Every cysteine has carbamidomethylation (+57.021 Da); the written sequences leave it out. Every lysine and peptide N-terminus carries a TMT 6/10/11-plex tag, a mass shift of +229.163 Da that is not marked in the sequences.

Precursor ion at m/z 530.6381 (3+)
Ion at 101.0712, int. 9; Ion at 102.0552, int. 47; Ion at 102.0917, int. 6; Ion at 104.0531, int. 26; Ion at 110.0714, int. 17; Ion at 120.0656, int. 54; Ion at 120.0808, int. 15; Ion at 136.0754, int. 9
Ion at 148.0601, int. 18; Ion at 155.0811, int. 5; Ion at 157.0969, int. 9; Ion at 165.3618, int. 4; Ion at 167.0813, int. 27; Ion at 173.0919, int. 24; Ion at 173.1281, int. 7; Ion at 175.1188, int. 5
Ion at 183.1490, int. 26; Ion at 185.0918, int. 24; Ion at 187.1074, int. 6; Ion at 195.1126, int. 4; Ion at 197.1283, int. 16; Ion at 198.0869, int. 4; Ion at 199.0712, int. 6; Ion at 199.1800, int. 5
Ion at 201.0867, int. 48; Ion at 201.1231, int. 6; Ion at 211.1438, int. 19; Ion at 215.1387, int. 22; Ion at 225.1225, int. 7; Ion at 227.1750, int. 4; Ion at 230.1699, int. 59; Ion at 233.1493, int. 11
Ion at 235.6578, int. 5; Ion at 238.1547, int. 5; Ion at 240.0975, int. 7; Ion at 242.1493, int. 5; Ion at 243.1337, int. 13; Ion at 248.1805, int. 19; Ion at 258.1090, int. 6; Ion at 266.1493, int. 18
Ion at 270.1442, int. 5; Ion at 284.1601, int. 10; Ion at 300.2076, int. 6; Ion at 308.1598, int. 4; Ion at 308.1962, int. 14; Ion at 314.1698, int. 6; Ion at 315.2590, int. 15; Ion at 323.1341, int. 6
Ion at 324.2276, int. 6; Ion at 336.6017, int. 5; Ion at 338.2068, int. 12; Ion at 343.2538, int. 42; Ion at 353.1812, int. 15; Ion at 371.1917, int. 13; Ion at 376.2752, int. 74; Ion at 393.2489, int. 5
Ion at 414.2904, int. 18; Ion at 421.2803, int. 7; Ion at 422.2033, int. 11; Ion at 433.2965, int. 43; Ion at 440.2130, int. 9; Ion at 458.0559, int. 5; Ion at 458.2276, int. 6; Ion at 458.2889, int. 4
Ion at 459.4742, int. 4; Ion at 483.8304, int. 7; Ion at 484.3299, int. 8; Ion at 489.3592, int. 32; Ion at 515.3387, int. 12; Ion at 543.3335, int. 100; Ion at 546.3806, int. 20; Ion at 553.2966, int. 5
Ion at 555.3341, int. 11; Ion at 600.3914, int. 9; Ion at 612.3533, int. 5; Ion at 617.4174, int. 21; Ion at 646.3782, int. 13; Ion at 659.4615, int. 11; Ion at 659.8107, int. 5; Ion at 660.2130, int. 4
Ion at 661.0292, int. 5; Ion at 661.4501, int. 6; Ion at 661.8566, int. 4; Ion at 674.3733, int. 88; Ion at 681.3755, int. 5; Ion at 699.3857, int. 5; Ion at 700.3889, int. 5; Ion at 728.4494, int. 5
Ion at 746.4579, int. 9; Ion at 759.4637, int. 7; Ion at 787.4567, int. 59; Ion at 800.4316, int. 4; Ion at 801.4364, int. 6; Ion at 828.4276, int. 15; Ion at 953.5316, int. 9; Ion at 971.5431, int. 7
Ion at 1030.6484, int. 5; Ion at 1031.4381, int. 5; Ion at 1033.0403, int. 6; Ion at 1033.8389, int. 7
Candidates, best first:
1) LAEMLPSVSSILT	99%
PTMs: only the fixed ones | Molecular formula: C68[13C]4H125N14[15N]O22S | Calculated mass: 1588.8949 Da | Error: -1.5 ppm | Intensity explained: 43% | Organism: Mus musculus | Neutral mass: 1588.892 Da
Peak identities: 543.3335 -> b3 | 674.3733 -> b4 | 787.4567 -> b5 | 230.1699 -> tag ion | 120.0656 -> y1 | 102.0552 -> y1-H2O | 343.2538 -> b1 | 104.0531 -> M immonium | 215.1387 -> y2-H2O | 414.2904 -> b2 | 266.1493 -> internal PSV-H2O | 315.2590 -> a1 | 646.3782 -> a4 | 371.1917 -> internal PSVS | 515.3387 -> a3 | 233.1493 -> y2 | 284.1601 -> internal PSV | 953.5316 -> b7-H2O | 759.4637 -> a5 | 971.5431 -> b7 | 458.2276 -> internal PSVSS

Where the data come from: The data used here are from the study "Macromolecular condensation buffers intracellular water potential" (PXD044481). Organism: Mus musculus. Conditions of this sample: material: primary lung fibroblasts; tmt channels: control, hypoosmotic, hyperosmotic, low temperature, high temperature (duplicates) mixed in one run. Proteins were proteolysed with trypsin. Tandem mass spectra were obtained on Q Exactive by means of HCD fragmentation.